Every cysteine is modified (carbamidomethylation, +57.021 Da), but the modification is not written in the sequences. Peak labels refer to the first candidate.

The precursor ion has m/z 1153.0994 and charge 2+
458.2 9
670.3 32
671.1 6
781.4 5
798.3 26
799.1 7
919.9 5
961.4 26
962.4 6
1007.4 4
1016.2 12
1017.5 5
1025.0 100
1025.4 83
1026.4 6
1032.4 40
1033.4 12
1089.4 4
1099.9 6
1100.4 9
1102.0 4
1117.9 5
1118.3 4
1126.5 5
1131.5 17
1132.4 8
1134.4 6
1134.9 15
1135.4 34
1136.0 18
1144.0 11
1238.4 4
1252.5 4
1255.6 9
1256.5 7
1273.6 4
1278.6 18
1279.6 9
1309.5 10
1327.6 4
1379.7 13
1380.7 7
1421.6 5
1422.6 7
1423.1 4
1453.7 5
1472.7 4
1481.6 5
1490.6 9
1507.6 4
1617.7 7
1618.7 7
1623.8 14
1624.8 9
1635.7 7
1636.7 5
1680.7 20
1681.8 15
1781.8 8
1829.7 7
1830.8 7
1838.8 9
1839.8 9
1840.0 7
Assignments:
m/z 458.2: y(4)
m/z 670.3: y(6) +PD
m/z 798.3: y(7) +Q
m/z 961.4: y(8) +Y
m/z 1032.4: y(9) +A
m/z 1131.5: y(10) +V
m/z 1278.6: y(11) +F
m/z 1379.7: y(12) +T
m/z 1623.8: y(14) +PF
m/z 1680.7: y(15) +G
m/z 1781.8: y(16) +T
m/z 1838.8: y(17) +G
m/z 919.9: y(17)^2+
m/z 1025.0: y(19)^2+ +PL
m/z 1273.6: b(12)
m/z 1507.6: b(14) +AY
m/z 1635.7: b(15) +Q
m/z 781.4: y(7)-17
m/z 1016.2: y(19)-18^2+
m/z 1255.6: b(12)-18
m/z 1327.6: b(13)-17
m/z 1490.6: b(14)-17
m/z 1617.7: b(15)-18
m/z 1829.7: b(17)-18
m/z 1144.0: precursor-18^2+
m/z 671.1: y(6) M+1
m/z 799.1: y(7) M+1
m/z 962.4: y(8) M+1
m/z 1033.4: y(9) M+1
m/z 1132.4: y(10) M+1
m/z 1279.6: y(11) M+1
m/z 1380.7: y(12) M+1
m/z 1624.8: y(14) M+1
m/z 1636.7: b(15) M+1
m/z 1681.8: y(15) M+1
m/z 1839.8: y(17) M+1
Potential peptides:
#1 QQPLGTGPFTFVAYQPDAVIR [0.99]
Elemental formula: C107H161N27O30
Error: -2.6 ppm
Order not shown by the fragments: P3-L4, P8-F9, P16-D17, A18-R21

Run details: Species: Rhizobium cf. leguminosarum. Experimental condition: material: whole cell lysate; treatment: sulfoquinovose. Protein digestion was performed with trypsin. These are CID spectra acquired on LTQ Orbitrap Elite. MS2 resolution: low (0.5 m/z tolerance).